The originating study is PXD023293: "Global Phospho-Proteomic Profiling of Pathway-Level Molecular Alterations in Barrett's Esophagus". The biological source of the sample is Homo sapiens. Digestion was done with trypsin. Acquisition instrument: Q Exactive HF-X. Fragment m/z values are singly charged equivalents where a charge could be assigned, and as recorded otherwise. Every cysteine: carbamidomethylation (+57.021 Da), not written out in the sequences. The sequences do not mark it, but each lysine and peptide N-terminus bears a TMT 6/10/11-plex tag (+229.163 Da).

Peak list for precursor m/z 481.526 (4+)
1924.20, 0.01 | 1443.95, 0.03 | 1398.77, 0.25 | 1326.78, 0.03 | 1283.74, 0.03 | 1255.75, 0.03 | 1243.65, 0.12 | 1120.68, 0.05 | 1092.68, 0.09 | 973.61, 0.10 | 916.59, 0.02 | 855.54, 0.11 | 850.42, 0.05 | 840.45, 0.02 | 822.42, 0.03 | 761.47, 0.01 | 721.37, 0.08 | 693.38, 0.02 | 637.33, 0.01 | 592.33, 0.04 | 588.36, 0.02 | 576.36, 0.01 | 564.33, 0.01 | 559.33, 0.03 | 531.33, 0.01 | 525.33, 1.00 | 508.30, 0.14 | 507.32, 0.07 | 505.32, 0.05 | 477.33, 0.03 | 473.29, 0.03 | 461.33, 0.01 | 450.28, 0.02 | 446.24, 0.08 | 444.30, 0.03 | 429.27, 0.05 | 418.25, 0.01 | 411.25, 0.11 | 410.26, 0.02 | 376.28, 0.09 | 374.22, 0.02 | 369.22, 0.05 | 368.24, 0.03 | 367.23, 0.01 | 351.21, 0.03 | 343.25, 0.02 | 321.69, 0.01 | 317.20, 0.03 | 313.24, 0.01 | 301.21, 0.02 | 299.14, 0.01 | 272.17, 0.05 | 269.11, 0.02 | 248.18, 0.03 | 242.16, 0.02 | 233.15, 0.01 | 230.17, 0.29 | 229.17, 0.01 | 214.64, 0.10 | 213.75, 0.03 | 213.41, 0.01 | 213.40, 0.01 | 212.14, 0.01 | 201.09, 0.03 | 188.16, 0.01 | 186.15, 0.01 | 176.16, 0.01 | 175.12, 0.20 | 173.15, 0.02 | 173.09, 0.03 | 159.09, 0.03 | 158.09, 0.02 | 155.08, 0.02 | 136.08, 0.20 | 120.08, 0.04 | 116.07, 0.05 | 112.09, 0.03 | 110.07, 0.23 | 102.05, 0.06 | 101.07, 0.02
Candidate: SEIKGFYDPPRR (confidence 99%)
Modified residues: only the fixed ones
Formula: C82[13C]8H141N21[15N]2O23
Monoisotopic mass: 1922.0780 Da
Intensity explained: 64%
Bond coverage: 10 of 11
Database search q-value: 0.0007
From protein: Heterogeneous nuclear ribonucleoprotein H3 (HNRNPH3, P31942)
Location: 94-105
Species: Homo sapiens
Neutral mass: 1922.075 Da
Stretches of unproven order: P10-R11
Peak assignments: y1 = 175.12, y3++ = 214.64, y4 = 525.33, b1 = 317.20, b2 = 446.24, b3 = 559.33, b4 = 916.59, b5 = 973.61, b6 = 1120.68, b7 = 1283.74, b8 = 1398.77, y1-NH3 = 158.09, y3-H2O = 410.26, y3-NH3 = 411.25, y4-H2O = 507.32, y4-NH3 = 508.30, b4-NH3++ = 450.28, a2 = 418.25, a3 = 531.33, a6 = 1092.68, a7 = 1255.75, internal-PPR = 351.21, Imm-E = 102.05, Imm-R-NH3 = 112.09, Imm-F = 120.08, Imm-Y = 136.08, cleaved tag = 230.17